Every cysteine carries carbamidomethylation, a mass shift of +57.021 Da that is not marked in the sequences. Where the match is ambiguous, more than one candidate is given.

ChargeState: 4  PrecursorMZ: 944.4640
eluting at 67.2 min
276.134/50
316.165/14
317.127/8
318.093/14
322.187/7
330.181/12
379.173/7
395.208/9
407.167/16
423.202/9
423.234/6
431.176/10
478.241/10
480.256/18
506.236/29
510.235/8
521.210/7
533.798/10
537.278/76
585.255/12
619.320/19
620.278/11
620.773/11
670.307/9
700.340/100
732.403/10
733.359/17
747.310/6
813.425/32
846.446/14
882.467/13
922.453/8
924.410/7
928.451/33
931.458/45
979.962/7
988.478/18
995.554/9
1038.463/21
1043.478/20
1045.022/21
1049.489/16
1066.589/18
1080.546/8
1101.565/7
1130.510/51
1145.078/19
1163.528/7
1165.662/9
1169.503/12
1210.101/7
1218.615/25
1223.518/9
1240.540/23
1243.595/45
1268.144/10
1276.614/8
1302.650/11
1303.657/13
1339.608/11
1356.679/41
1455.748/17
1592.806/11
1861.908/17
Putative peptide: GFAFSSGQAANMAVFSLLNPGDHVILSDDIYGGTFR
Confidence: secure, 99%
Error: +3.2 ppm | Cleavages seen: 25 of 35 | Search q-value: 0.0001 | Protein match: Cys/Met metabolism PLP-dependent enzyme (mccB, C7GD73) | Location: 83-118 | Precursor neutral mass: 3773.827 Da
Assigned peaks: 276.134 b3 | 317.127 int ANM | 318.093 int SDD | 322.187 y2 | 395.208 a4 | 407.167 int PGDH | 423.202 b4 | 423.234 y3 | 431.176 int LSDD | 480.256 y4 | 506.236 int PGDHV | 510.235 b5 | 537.278 y5 | 619.320 int PGDHVI | 700.340 y6 | 813.425 y7 | 922.453 y17-H2O++ | 928.451 y8 | 931.458 y17++ | 979.962 y18-NH3++ | 988.478 y18++ | 1038.463 b11 | 1043.478 y9 | 1045.022 y19++ | 1101.565 y20++ | 1130.510 y10 | 1145.078 y21++ | 1169.503 b12 | 1218.615 y22++ | 1223.518 b13-NH3 | 1240.540 b13 | 1243.595 y11 | 1268.144 y23++ | 1303.657 y24++ | 1339.608 b14 | 1356.679 y12 | 1455.748 y13 | 1592.806 y14 | 1861.908 y17

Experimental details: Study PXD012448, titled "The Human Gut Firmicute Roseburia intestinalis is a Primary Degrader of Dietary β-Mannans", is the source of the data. Species sampled: Roseburia intestinalis L1-82. Sample conditions: strain: L1-82; genome: PRJNA30005; medium: YCFA with 0.5% glucose; time: mid-exponential phase. Digestion enzyme: trypsin. The peptide ions were fragmented by HCD; the mass spectrometer was Q Exactive.